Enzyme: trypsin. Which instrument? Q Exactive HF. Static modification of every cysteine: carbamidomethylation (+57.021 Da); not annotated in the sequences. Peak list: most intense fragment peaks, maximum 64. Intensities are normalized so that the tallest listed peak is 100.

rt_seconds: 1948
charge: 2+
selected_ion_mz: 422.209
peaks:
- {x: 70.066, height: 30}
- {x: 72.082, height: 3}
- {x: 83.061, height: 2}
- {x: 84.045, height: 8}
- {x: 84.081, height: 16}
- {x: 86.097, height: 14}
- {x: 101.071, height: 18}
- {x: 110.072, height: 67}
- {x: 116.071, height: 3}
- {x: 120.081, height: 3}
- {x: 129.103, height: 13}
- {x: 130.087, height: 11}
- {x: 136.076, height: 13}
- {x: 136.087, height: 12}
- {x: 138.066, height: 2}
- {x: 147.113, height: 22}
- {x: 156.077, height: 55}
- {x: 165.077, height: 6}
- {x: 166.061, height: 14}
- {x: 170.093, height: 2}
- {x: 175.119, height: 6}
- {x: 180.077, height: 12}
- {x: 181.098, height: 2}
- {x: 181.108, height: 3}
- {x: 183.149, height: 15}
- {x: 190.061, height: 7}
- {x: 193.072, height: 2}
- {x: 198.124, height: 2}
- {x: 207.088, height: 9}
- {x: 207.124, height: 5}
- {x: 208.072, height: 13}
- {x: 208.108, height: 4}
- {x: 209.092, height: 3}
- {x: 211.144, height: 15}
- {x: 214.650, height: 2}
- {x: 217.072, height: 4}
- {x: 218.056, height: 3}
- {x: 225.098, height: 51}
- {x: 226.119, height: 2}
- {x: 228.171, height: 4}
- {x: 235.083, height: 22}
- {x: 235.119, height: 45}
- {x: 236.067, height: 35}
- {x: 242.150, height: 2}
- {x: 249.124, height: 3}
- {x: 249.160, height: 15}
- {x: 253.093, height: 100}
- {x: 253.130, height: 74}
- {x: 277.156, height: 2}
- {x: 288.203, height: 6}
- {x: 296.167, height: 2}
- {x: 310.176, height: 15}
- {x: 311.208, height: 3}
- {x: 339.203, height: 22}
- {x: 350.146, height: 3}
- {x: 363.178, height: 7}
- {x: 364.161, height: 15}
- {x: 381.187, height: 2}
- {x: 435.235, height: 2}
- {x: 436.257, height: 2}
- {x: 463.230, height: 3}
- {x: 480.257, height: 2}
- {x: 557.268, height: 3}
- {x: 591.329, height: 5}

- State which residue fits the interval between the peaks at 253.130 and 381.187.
  The spacing comes out at 128.057. That corresponds to glutamine (Q), residue mass 128.059.

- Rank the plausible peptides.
  DHPLQPH
Assignment confidence: 95%
Runners-up: -

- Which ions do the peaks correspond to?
  70.066: Imm-P
84.045: Imm-Q-NH3
86.097: Imm-L/I
101.071: Imm-Q
110.072: Imm-H
138.066: y1-H2O
156.077: y1
183.149: PL-CO internal
198.124: QP-CO internal
211.144: PL internal
225.098: a2
226.119: QP internal
235.083: b2-H2O
235.119: y2-H2O
242.150: LQ internal
253.093: b2
253.130: y2
296.167: y5^2+
339.203: PLQ internal
350.146: b3
363.178: y3-H2O
364.161: y3-NH3
381.187: y3
435.235: a4
436.257: PLQP internal
463.230: b4
591.329: y5

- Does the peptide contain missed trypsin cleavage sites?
  It has none.

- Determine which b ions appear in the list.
  b2, b3 and b4.